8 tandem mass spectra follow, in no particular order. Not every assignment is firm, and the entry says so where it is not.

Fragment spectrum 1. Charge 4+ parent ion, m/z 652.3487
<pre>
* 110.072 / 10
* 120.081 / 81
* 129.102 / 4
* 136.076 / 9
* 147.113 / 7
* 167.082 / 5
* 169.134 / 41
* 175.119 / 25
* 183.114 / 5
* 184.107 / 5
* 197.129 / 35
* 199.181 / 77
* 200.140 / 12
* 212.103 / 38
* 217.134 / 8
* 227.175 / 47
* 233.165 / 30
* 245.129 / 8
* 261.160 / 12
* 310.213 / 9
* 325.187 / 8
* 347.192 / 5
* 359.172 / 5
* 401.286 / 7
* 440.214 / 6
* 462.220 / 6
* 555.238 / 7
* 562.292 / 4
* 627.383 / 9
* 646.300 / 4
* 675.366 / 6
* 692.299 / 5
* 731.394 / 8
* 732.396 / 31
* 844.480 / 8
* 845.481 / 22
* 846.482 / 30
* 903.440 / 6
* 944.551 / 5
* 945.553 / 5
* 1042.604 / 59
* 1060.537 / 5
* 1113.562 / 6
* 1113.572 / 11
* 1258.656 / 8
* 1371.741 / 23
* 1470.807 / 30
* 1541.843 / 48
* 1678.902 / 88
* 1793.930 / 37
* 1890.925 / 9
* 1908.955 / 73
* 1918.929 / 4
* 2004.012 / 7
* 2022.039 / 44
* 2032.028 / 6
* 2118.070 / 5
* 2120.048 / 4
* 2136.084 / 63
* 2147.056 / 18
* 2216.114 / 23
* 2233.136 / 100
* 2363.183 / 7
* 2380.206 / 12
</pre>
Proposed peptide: ILFPNIDDHAVLQW[Dioxidation]ERPELIR
Match probability: 0.85
Competing matches: none
Formula: C119H184N32O34
Error: +0.2 ppm
Explained intensity: 72%
Bond coverage: 14 of 20
Order not shown by the fragments: Q13-R16, P17-E18
Peak identities: 175.119 y1; 401.286 y3; 627.383 y5; 1258.656 y9; 1371.741 y10; 1470.807 y11; 1541.843 y12; 1678.902 y13; 1793.930 y14; 1908.955 y15; 2022.039 y16; 2136.084 y17; 2233.136 y18; 2380.206 y19; 227.175 b2; 1113.572 y8-NH3; 2118.070 y17-H2O; 2216.114 y18-NH3; 2363.183 y19-NH3; 903.440 b15-H2O^2; 199.181 a2; 184.107 internal PN-CO; 212.103 internal PN; 217.134 internal FP-CO; 233.165 internal LF-CO; 245.129 internal FP; 261.160 internal LF; 325.187 internal PNI; 359.172 internal FPN; 440.214 internal PNID; 555.238 internal PNIDD; 692.299 internal PNIDDH; 110.072 immonium H; 120.081 immonium F

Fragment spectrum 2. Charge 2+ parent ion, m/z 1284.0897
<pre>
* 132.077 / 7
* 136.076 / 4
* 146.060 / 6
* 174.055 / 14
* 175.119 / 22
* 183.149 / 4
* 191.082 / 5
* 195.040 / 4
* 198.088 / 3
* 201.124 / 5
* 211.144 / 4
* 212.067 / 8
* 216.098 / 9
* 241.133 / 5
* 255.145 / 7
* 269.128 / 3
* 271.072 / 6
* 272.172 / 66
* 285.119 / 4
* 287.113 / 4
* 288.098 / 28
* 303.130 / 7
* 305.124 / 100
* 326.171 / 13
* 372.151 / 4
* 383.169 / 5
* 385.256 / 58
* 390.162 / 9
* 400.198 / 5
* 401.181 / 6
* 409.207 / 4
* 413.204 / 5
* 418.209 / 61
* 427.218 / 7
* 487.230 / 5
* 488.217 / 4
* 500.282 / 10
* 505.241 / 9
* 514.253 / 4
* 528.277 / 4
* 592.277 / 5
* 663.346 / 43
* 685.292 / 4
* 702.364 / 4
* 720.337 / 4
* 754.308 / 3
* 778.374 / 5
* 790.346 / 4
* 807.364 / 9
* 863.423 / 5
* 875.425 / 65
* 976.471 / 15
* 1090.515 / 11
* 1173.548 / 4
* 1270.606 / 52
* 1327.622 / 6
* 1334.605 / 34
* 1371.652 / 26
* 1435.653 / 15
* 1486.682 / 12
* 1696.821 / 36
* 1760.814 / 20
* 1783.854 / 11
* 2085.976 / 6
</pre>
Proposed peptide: NW[Trp->Kynurenin]ISSQSPLDTPM[Oxidation]NTPDYDIPR
Match probability: 0.85
Competing matches: none
Formula: C110H167N29O40S
Error: +0.1 ppm
Explained intensity: 89%
Bond coverage: 17 of 21
Order not shown by the fragments: N1-W2, P8-D10, P12-M13
Peak identities: 175.119 y1; 272.172 y2; 385.256 y3; 500.282 y4; 663.346 y5; 778.374 y6; 875.425 y7; 976.471 y8; 1090.515 y9; 1334.605 y11; 1435.653 y12; 1760.814 y15; 305.124 b2; 418.209 b3; 505.241 b4; 592.277 b5; 720.337 b6; 807.364 b7; 255.145 y2-NH3; 1173.548 y10-CH4SO; 1270.606 y11-CH4SO; 1371.652 y12-CH4SO; 1486.682 y13-CH4SO; 1696.821 y15-CH4SO; 1783.854 y16-CH4SO; 2085.976 y19-CH4SO; 287.113 b2-H2O; 288.098 b2-NH3; 400.198 b3-H2O; 401.181 b3-NH3; 487.230 b4-H2O; 488.217 b4-NH3; 183.149 internal PL-CO; 198.088 internal SQ-H2O; 201.124 internal IS; 211.144 internal PL; 216.098 internal SQ; 285.119 internal SSQ-H2O; 303.130 internal SSQ; 326.171 internal PLD; 390.162 internal SSQS; 413.204 internal SPLD; 427.218 internal PLDT; 136.076 immonium Y

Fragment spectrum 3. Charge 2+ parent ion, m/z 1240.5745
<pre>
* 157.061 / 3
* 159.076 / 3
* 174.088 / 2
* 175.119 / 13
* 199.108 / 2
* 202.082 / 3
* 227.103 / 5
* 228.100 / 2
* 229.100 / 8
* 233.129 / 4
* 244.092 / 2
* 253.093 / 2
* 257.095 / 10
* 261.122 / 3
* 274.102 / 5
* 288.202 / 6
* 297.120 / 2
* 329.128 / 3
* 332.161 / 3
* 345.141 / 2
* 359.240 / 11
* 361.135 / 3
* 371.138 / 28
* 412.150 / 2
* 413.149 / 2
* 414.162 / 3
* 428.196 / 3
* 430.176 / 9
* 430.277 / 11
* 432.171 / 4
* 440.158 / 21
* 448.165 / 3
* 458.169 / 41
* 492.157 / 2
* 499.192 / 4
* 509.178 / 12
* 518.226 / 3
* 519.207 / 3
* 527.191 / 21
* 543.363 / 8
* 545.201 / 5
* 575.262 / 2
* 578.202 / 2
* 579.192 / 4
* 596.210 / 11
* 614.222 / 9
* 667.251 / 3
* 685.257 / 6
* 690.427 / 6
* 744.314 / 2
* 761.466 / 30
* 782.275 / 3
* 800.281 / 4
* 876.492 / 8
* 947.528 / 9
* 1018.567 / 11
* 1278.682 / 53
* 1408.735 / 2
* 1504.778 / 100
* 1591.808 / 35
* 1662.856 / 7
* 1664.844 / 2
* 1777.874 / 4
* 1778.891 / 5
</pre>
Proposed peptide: C[Pyro-carbamidomethyl]LNSSSADASPEPYAADAFLAALR
Match probability: 0.75
Competing matches: none
Peak identities: 175.119 y1; 288.202 y2; 359.240 y3; 430.277 y4; 543.363 y5; 690.427 y6; 761.466 y7; 876.492 y8; 947.528 y9; 1018.567 y10; 1278.682 y12; 1504.778 y14; 1591.808 y15; 1662.856 y16; 1777.874 y17; 257.095 b2; 371.138 b3; 458.169 b4; 545.201 b5; 440.158 b4-H2O; 527.191 b5-H2O; 614.222 b6-H2O; 685.257 b7-H2O; 800.281 b8-H2O; 229.100 a2; 430.176 a4; 159.076 internal SA; 174.088 internal NS-CO; 199.108 internal PE-CO; 202.082 internal NS; 227.103 internal PE; 233.129 internal PY-CO; 261.122 internal PY; 274.102 internal SAD; 332.161 internal PYA; 345.141 internal SADA; 361.135 internal SSAD; 518.226 internal PYAAD; 1778.891 y17 M+1

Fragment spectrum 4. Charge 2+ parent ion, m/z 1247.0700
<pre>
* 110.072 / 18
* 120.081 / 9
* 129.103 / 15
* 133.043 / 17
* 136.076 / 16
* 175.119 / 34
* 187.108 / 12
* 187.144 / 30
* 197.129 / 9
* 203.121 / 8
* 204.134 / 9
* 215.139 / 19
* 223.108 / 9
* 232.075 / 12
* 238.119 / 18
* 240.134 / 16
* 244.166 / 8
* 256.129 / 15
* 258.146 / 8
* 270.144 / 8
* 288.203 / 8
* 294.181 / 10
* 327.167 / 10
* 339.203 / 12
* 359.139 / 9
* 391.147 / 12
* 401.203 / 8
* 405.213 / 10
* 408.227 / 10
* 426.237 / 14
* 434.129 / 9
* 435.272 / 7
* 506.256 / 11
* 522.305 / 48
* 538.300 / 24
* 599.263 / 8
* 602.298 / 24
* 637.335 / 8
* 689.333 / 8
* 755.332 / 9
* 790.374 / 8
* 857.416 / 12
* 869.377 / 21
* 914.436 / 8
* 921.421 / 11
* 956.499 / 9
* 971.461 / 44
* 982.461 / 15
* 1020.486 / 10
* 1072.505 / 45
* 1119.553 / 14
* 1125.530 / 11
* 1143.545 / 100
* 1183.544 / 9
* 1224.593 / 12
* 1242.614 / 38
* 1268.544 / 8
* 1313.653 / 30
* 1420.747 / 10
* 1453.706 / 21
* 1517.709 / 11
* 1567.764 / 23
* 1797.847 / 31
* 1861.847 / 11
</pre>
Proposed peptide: VMC[Carbamidomethyl]ASDAC[Carbamidomethyl]LTSLYVMTSPNM[Oxidation]PK as its M+1 isotope
Match probability: 0.90
Competing matches: none
Formula: C103H170N26O35S5
Explained intensity: 18%
Bond coverage: 8 of 21
Order not shown by the fragments: V1-C3, A4-L12, P18-M20, P21-K22
Peak identities: 244.166 y2; 602.298 y5; 689.333 y6; 790.374 y7; 921.421 y8; 1020.486 y9; 1183.544 y10; 391.147 b3; 129.103 y1-H2O; 538.300 y5-CH4SO; 857.416 y8-CH4SO; 1119.553 y10-CH4SO; 203.121 a2; 133.043 immonium C(cam); 136.076 immonium Y

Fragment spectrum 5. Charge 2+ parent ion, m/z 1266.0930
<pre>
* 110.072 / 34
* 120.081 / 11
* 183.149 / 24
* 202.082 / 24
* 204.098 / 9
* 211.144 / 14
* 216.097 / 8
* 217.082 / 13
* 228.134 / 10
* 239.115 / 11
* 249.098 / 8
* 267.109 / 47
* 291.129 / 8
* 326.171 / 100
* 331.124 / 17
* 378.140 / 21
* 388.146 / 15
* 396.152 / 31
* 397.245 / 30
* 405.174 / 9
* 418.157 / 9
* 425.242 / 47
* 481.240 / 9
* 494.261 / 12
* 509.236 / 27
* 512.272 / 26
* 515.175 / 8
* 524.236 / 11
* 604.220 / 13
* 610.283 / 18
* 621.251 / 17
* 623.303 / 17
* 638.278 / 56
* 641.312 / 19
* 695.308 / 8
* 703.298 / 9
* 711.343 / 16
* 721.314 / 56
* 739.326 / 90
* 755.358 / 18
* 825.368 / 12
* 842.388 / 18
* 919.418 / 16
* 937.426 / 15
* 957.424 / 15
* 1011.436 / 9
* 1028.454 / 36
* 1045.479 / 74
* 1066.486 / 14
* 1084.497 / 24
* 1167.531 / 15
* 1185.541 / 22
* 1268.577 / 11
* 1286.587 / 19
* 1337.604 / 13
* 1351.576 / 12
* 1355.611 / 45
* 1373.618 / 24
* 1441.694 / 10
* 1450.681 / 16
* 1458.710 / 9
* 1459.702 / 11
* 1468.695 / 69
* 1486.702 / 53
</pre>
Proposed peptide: HEELETPTFTTSIPIDVSENSNA
Match probability: 0.99
Competing matches: none
Formula: C108H167N27O43
Error: +0.1 ppm
Explained intensity: 83%
Bond coverage: 15 of 22
Order not shown by the fragments: H1-E2, P7-T8, P14-V17, S18-E19, N22-A23
Peak identities: 204.098 y2; 291.129 y3; 405.174 y4; 621.251 y6; 1045.479 y10; 267.109 b2; 396.152 b3; 509.236 b4; 638.278 b5; 739.326 b6; 937.426 b8; 1084.497 b9; 1185.541 b10; 1286.587 b11; 1373.618 b12; 1486.702 b13; 388.146 y4-NH3; 604.220 y6-NH3; 1028.454 y10-NH3; 249.098 b2-H2O; 378.140 b3-H2O; 721.314 b6-H2O; 919.418 b8-H2O; 1066.486 b9-H2O; 1167.531 b10-H2O; 1268.577 b11-H2O; 1355.611 b12-H2O; 1468.695 b13-H2O; 239.115 a2; 481.240 a4; 610.283 a5; 1458.710 a13; 183.149 internal IP-CO; 202.082 internal NS; 211.144 internal IP; 217.082 internal SE; 326.171 internal PID; 331.124 internal SEN; 418.157 internal SENS; 425.242 internal PIDV; 512.272 internal PIDVS; 641.312 internal PIDVSE; 110.072 immonium H; 120.081 immonium F; 1459.702 a13 M+1

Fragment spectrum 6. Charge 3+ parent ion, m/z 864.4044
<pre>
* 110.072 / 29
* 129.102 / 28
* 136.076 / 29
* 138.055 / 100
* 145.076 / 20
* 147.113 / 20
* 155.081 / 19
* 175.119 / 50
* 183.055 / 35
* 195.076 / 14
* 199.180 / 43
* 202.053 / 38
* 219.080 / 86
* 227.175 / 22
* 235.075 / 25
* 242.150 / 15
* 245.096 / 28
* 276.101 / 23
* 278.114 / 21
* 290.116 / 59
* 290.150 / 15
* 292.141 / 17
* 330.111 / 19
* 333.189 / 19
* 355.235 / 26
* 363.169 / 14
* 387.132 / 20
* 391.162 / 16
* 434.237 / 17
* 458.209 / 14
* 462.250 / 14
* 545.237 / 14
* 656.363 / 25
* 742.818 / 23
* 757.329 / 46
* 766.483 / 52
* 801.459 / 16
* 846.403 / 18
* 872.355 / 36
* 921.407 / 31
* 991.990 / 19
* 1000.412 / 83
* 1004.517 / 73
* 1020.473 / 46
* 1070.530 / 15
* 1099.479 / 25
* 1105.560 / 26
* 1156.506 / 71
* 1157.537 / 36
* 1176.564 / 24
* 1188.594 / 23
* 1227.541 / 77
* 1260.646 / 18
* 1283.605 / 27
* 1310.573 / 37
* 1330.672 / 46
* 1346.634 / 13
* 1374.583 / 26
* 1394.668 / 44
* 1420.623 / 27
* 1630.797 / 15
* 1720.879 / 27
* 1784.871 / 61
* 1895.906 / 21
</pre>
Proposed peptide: AM[Dioxidation]AMATPTPGHVAAM[Oxidation]TPEQLQAYR
Match probability: 0.35
Competing matches: none
Peak identities: 175.119 y1; 1004.517 y8; 1105.560 y9; 1394.668 y12; 1630.797 y14; 1784.871 y16; 991.990 y18^2; 235.075 b2; 1188.594 y10-CH4SO; 1330.672 y12-CH4SO; 1720.879 y16-CH4SO; 278.114 a3; 110.072 immonium H; 136.076 immonium Y

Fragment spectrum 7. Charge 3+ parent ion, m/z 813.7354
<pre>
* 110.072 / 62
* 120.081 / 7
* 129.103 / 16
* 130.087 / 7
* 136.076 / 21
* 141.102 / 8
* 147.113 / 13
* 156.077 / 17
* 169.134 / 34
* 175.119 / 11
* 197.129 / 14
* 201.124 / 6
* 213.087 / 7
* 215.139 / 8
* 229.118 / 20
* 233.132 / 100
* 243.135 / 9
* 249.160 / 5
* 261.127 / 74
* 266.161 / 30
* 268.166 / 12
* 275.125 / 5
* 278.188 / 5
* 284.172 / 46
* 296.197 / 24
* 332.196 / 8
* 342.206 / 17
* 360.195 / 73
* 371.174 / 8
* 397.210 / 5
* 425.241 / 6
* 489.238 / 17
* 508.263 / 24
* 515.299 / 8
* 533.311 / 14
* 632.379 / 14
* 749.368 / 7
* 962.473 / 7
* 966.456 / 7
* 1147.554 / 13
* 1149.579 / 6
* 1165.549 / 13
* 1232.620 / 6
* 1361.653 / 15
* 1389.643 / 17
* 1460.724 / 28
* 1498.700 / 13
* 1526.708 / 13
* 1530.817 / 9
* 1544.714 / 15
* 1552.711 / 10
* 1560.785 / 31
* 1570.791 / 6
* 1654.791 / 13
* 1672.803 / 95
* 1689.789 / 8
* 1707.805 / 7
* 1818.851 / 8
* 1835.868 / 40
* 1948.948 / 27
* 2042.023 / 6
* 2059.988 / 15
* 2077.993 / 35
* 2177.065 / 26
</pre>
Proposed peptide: M[Oxidation]LVELYPDVEGGRPIEDSHHK as its M+2 isotope
Match probability: 0.99
Competing matches: none
Formula: C106H165N29O35S
Explained intensity: 72%
Bond coverage: 12 of 20
Order not shown by the fragments: M1-L2, P7-D8, G11-R13, P14-D17, S18-H19
Peak identities: 147.113 y1; 284.172 y2; 508.263 y4; 962.473 y8; 1232.620 y11; 1361.653 y12; 1460.724 y13; 1672.803 y15; 1835.868 y16; 1948.948 y17; 2077.993 y18; 2177.065 y19; 261.127 b2; 360.195 b3; 489.238 b4; 129.103 y1-H2O; 130.087 y1-NH3; 266.161 y2-H2O; 1654.791 y15-H2O; 1818.851 y16-NH3; 2059.988 y18-H2O; 197.129 b2-CH4SO; 296.197 b3-CH4SO; 425.241 b4-CH4SO; 233.132 a2; 201.124 internal VE-CO; 213.087 internal PD; 215.139 internal EL-CO; 229.118 internal VE; 243.135 internal EL; 275.125 internal HH; 110.072 immonium H; 136.076 immonium Y

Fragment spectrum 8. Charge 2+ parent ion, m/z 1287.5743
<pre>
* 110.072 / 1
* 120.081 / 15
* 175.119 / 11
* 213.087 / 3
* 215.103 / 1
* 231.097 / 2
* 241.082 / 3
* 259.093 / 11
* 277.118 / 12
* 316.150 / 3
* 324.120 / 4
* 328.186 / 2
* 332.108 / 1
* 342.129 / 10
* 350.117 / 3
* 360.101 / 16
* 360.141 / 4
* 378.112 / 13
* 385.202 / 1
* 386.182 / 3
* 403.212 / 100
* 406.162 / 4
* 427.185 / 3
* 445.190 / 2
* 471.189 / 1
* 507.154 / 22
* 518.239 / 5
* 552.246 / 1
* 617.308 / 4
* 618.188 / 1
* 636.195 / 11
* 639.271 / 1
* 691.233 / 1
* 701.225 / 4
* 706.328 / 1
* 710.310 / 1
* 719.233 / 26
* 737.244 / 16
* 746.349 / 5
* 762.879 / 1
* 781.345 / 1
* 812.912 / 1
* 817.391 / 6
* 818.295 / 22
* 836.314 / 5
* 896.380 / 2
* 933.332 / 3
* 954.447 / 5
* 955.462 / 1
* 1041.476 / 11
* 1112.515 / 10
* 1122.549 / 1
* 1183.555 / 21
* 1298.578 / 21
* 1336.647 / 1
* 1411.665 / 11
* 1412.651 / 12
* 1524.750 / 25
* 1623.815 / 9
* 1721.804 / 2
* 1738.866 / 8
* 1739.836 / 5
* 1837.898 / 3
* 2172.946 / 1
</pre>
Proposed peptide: C[Pyro-carbamidomethyl]SFEETVDVLLDAASHAEVDPMR
Match probability: 0.70
Competing matches: none
Peak identities: 175.119 y1; 403.212 y3; 518.239 y4; 617.308 y5; 746.349 y6; 817.391 y7; 954.447 y8; 1041.476 y9; 1112.515 y10; 1183.555 y11; 1298.578 y12; 1411.665 y13; 706.328 y13^2; 1524.750 y14; 762.879 y14^2; 1623.815 y15; 1837.898 y17; 378.112 b3; 507.154 b4; 636.195 b5; 737.244 b6; 836.314 b7; 385.202 y3-H2O; 386.182 y3-NH3; 1721.804 y16-NH3; 360.101 b3-H2O; 618.188 b5-H2O; 719.233 b6-H2O; 818.295 b7-H2O; 933.332 b8-H2O; 350.117 a3; 213.087 internal DP; 215.103 internal VD; 231.097 internal ET; 241.082 internal EE-H2O; 259.093 internal EE; 277.118 internal FE; 316.150 internal TVD; 328.186 internal DVL; 342.129 internal EET-H2O; 360.141 internal EET; 406.162 internal FEE; 445.190 internal ETVD; 110.072 immonium H; 120.081 immonium F

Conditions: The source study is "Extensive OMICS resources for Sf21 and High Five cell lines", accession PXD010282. The study's record names Spodoptera frugiperda and Trichoplusia ni. Cleavage enzyme: trypsin. Charge deconvolution was applied to those fragments whose charge was readable.